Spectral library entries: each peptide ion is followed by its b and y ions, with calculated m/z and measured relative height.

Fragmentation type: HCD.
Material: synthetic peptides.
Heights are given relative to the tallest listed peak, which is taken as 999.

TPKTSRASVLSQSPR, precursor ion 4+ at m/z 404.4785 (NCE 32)
136.5895 69 y2²⁺
175.1190 540 y1
199.1077 135 b2
258.1448 30 b5²⁺
272.1717 615 y2
327.2027 32 b3
344.1928 30 y6²⁺
359.2037 906 y3
393.7271 56 y7²⁺
415.2299 643 b8²⁺
464.7642 999 b9²⁺
487.2623 368 y4
505.2863 33 y14³⁺
521.3062 240 b10²⁺
564.8222 112 b11²⁺
574.2944 401 y5
829.4526 142 b8
928.5211 170 b9

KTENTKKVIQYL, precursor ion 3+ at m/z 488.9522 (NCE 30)
132.1019 999 y1
230.1499 72 b2
295.1652 890 y2
359.1925 52 b3
415.7402 62 b7²⁺
423.2238 65 y3
465.2744 124 b8²⁺
473.2354 48 b4
521.8164 312 b9²⁺
574.2831 75 b5
585.8457 852 b10²⁺
667.3774 748 b11²⁺
668.8772 187 y11²⁺
702.3781 136 b6
763.4713 49 y6
830.4730 59 b7

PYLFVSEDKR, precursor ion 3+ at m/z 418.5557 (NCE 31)
152.1106 32 y2²⁺
175.1190 207 y1
209.6241 81 y3²⁺
261.1234 440 b2
274.1454 10 y4²⁺
303.2139 746 y2
317.6614 194 y5²⁺
367.1956 113 y6²⁺
374.2074 555 b3
418.2408 249 y3
440.7298 244 y7²⁺
497.2718 204 y8²⁺
521.2758 262 b4
547.2834 213 y4
578.8035 114 y9²⁺
620.3442 46 b5
634.3155 999 y5
733.3839 458 y6
880.4523 396 y7
993.5364 32 y8

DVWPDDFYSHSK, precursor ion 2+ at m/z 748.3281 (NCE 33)
147.1128 47 y1
215.1026 122 b2
234.1448 84 y2
371.2037 155 y3
384.6874 6 y6²⁺
401.1819 55 b3
458.2358 198 y4
498.2347 18 b4
499.7143 6 y8²⁺
548.2407 336 y9²⁺
621.2991 113 y5
641.2804 136 y10²⁺
768.3675 120 y6
883.3945 168 y7
998.4214 156 y8
1095.4741 999 y9
1281.5535 70 y10

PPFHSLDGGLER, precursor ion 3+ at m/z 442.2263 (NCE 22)
175.1190 64 y1
195.1128 5 b2
209.1264 17 y3²⁺
237.6372 23 y4²⁺
240.1237 102 b4²⁺
266.1479 46 y5²⁺
283.6397 313 b5²⁺
304.1616 85 y2
323.6614 31 y6²⁺
340.1818 221 b6²⁺
342.1812 17 b3
380.2034 40 y7²⁺
397.6952 614 b7²⁺
417.2456 63 y3
423.7194 35 y8²⁺
426.2060 87 b8²⁺
454.7167 41 b9²⁺
474.2671 134 y4
479.2401 177 b4
492.2489 145 y9²⁺
511.2587 16 b10²⁺
531.2885 539 y5
565.7831 62 y10²⁺
566.2722 218 b5
575.7800 35 b11²⁺
614.3094 999 y11²⁺
646.3155 958 y6
679.3562 44 b6
759.3995 115 y7
794.3832 44 b7
846.4316 78 y8
908.4261 21 b9
983.4905 20 y9
1021.5101 6 b10

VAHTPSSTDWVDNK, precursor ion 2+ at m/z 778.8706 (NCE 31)
147.1128 98 y1
171.1128 15 b2
261.1557 299 y2
308.1717 659 b3
376.1827 224 y3
409.2194 448 b4
475.2511 111 y4
625.2884 40 y11²⁺
661.3304 218 y5
693.8179 101 y12²⁺
729.3364 31 y13²⁺
776.3574 64 y6
877.4050 39 y7
896.4108 114 b9
964.4371 44 y8
1051.4691 56 y9
1082.4901 69 b10
1148.5219 999 y10
1181.5586 47 b11
1249.5696 211 y11
1296.5854 54 b12
1386.6284 28 y12

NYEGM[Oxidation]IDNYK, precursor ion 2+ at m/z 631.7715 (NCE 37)
147.1128 464 y1
278.1135 666 b2
310.1761 601 y2
407.1561 251 b3
424.2191 999 y3
464.1776 27 b4
539.2460 979 y4
652.3301 473 y5
799.3655 77 y6
856.3869 513 y7
985.4295 282 y8

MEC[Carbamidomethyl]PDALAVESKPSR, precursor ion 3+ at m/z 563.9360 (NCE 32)
175.1190 53 y1
261.0904 408 b2
287.6690 45 y5²⁺
352.1903 31 y6²⁺
359.2037 364 y3
421.1210 176 b3
437.2431 116 y8²⁺
487.2987 100 y4
493.7851 57 y9²⁺
529.3036 152 y10²⁺
574.3307 334 y5
586.8171 207 y11²⁺
635.3435 999 y12²⁺
703.3734 506 y6
704.2379 37 b6
715.3588 467 y13²⁺
779.8801 118 y14²⁺
802.4418 474 y7
873.4789 683 y8
986.5629 228 y9
1057.6000 176 y10
1172.6270 49 y11
1269.6797 124 y12

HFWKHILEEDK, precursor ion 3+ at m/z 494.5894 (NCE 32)
147.1128 604 y1
262.1397 809 y2
285.1346 999 b2
300.1581 27 b4²⁺
368.6875 213 b5²⁺
373.7002 18 y6²⁺
391.1823 248 y3
425.2296 408 b6²⁺
442.2296 450 y7²⁺
471.2139 223 b3
481.7716 125 b7²⁺
506.2771 63 y8²⁺
520.2249 349 y4
546.2929 174 b8²⁺
599.3089 353 b4
599.3168 353 y9²⁺
610.8142 125 b9²⁺
633.3090 933 y5
668.3276 187 b10²⁺
672.8510 239 y10²⁺
746.3931 543 y6
849.4518 56 b6
883.4520 272 y7
1011.5469 91 y8

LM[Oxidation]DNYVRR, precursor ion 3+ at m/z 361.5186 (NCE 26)
175.1190 85 y1
261.1267 23 b2
354.2010 337 y5²⁺
411.7145 628 y6²⁺
485.2322 999 y7²⁺

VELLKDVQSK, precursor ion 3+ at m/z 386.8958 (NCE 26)
147.1128 113 y1
229.1183 439 b2
234.1448 210 y2
342.2024 55 b3
352.7005 323 y6²⁺
362.2034 108 y3
409.2425 415 y7²⁺
461.2718 204 y4
465.7846 960 y8²⁺
530.3058 999 y9²⁺
576.2988 607 y5
698.4083 49 b6
704.3937 773 y6
817.4778 366 y7